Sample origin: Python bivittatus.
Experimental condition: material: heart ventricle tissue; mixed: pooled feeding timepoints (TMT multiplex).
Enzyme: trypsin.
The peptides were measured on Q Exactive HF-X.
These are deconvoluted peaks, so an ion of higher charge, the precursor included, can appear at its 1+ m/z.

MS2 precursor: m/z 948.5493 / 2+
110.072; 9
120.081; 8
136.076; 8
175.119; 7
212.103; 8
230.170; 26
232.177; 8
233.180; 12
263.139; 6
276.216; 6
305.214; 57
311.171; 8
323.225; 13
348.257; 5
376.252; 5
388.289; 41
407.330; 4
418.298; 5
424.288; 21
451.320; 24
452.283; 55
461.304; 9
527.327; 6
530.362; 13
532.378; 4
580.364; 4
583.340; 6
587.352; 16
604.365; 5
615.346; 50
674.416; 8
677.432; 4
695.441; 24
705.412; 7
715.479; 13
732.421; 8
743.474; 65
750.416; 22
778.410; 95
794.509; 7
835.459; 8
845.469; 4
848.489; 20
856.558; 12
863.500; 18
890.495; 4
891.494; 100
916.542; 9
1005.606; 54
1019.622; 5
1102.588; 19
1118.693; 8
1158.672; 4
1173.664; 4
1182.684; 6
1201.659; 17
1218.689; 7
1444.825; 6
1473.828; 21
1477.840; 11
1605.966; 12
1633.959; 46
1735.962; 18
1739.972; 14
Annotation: 120.081 (F immonium) | 136.076 (Y immonium) | 212.103 (int PN) | 263.139 (y_2) | 305.214 (cleaved tag) | 311.171 (int PNV) | 424.288 (a_1) | 452.283 (b_1) | 530.362 (int K[TMTpro]P) | 532.378 (int VK[TMTpro]) | 587.352 (a_2) | 615.346 (b_2) | 677.432 (y_3-H2O) | 695.441 (y_3) | 743.474 (int PNVK[TMTpro]) | 750.416 (a_3) | 778.410 (b_3) | 794.509 (y_4) | 863.500 (a_4) | 891.494 (b_4) | 1005.606 (y_6) | 1102.588 (b_6) | 1118.693 (y_7) | 1173.664 (a_7) | 1201.659 (b_7) | 1444.825 (y_9) | 1605.966 (a_8) | 1633.959 (b_8)
Interpretation: [TMTpro]-FYYLPNVK[TMTpro]PF
P(correct): 0.99
PTMs: a TMTpro tag on the N-terminus and a TMTpro tag on K8; Formula: C83[13C]14H140N14[15N]4O20; Calculated mass: 1895.0842 Da; Error: -0.1 ppm; Backbone bonds with an ion: 7 of 9; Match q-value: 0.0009; Taxon: Python bivittatus; Termini: one end was not made by the enzyme; Order taken from the database: P5-N6, P9-F10